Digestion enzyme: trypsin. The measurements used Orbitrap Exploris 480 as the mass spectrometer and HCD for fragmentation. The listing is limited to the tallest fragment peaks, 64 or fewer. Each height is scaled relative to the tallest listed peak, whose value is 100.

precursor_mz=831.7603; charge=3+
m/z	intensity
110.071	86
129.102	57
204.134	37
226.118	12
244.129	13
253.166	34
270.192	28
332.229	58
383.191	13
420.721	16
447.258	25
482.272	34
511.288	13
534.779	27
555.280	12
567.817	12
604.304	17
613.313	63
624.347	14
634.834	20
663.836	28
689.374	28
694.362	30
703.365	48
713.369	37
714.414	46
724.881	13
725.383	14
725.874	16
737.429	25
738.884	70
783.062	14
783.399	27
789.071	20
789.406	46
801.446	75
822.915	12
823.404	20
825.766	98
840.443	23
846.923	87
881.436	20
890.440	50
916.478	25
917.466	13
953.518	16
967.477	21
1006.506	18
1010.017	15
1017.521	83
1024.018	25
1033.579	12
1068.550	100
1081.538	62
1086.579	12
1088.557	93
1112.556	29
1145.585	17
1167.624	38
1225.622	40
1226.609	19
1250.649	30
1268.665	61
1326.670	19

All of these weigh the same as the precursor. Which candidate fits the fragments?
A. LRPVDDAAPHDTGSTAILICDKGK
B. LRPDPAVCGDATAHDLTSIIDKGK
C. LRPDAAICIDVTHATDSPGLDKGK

Choice C, LRPDAAICIDVTHATDSPGLDKGK. The matched b and y ions number 8 for A, 11 for B and 36 for C.

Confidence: 0.90
Ion assignments: imm. H at 110.071; y1-H2O+ at 129.102; y2+ at 204.134; int DK at 244.129; b2-NH3+ at 253.166; b2+ at 270.192; y3+ at 332.229; int PGLD at 383.191; b8++ at 420.721; y4+ at 447.258; b4+ at 482.272; int PGLDK at 511.288; b10++ at 534.779; y12-H2O++ at 604.304; y12++ at 613.313; b6+ at 624.347; b12++ at 634.834; y13++ at 663.836; b13-H2O++ at 694.362; b13++ at 703.365; y14++ at 713.369; y7+ at 714.414; b7+ at 737.429; b14++ at 738.884; b15++ at 789.406; y8+ at 801.446; b8-NH3+ at 823.404; precursor-H2O+++ at 825.766; b8+ at 840.443; b16++ at 846.923; b17-H2O++ at 881.436; b17++ at 890.440; y9+ at 916.478; b9+ at 953.518; b19++ at 967.477; y20++ at 1006.506; y10+ at 1017.521; b20++ at 1024.018; b10+ at 1068.550; b21++ at 1081.538; y11+ at 1088.557; y22++ at 1112.556; b22++ at 1145.585; b11+ at 1167.624; y12+ at 1225.622; b12-H2O+ at 1250.649; b12+ at 1268.665; y13+ at 1326.670